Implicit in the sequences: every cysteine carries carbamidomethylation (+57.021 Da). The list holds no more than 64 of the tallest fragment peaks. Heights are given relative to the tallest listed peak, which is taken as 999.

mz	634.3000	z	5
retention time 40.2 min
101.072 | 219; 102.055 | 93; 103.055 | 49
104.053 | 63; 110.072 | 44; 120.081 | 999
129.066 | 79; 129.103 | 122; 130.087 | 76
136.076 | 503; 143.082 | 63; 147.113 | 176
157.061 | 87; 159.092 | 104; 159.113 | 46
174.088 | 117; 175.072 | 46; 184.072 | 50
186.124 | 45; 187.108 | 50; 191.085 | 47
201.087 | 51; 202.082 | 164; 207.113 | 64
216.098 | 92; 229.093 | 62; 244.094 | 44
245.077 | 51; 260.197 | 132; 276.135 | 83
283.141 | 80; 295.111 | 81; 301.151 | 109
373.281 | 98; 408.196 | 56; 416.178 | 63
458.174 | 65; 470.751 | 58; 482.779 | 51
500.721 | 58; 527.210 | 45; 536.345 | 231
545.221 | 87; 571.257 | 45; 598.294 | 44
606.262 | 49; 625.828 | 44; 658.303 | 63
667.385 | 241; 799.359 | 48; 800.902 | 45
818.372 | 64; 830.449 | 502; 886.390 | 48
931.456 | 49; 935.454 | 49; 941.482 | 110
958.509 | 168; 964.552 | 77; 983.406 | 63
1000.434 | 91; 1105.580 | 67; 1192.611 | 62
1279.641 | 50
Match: NSVDELNNNVEAVSQTSSSSFQYMYLLK
P(correct): 99%
Modifications: none | Theoretical neutral mass: 3166.4765 Da | Mass error: -4.1 ppm | Protein match: Fibrinogen beta chain (FGB, P02675) | Location: 125-152 | Taxon: Homo sapiens | Precursor neutral mass: 3166.464 Da | Residues the ladder does not order: N1-S2, V10-S18
Peak labels:
101.072,Q immonium
102.055,E immonium
104.053,M immonium
120.081,F immonium
129.103,y1-H2O
130.087,y1-NH3
136.076,Y immonium
147.113,y1
157.061,SS-H2O internal
159.113,SV-CO internal
174.088,a2
175.072,SS internal
184.072,b2-H2O
187.108,SV internal
201.087,EA internal
202.082,b2
216.098,SQ internal
229.093,NN internal
245.077,DE internal
260.197,y2
276.135,FQ internal
283.141,b3-H2O
295.111,YM internal
301.151,b3
373.281,y3
408.196,MYL internal
416.178,b4
458.174,YMY internal
527.210,b5-H2O
536.345,y4
545.221,b5
571.257,YMYL internal
658.303,b6
667.385,y5
830.449,y6
886.390,b8
941.482,y7-NH3
958.509,y7
983.406,b9-NH3
1000.434,b9
1105.580,y8
1192.611,y9
1279.641,y10

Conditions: The sample analysed here came from Homo sapiens. The sample: material: blood plasma; clinical group: obesity; extract: undepleted plasma digest. enzyme=trypsin. For these spectra the fragmentation method was HCD.